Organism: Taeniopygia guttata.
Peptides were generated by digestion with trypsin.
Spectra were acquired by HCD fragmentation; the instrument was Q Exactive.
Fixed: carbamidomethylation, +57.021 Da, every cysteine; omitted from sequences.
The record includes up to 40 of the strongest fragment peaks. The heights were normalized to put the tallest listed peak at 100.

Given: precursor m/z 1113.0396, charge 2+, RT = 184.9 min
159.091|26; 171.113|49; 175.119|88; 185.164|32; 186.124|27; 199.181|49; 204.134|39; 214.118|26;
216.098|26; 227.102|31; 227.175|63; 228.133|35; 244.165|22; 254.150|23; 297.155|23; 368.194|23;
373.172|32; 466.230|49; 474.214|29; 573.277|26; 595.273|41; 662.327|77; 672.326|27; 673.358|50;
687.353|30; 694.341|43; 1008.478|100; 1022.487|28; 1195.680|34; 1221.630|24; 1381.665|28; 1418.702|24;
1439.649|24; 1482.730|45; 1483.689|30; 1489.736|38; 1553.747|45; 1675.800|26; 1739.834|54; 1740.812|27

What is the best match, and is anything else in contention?
AVN(deam)SLGEATCTAELLVETM(ox)AK (high)

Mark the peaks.
ion	m/z
y4	466.230
y5	595.273
y6	694.341
y11	1221.630
y12	1381.665
y13	1482.730
y14	1553.747
y16	1739.834
b2	171.113
b4	373.172
b7	672.326

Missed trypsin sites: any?
No.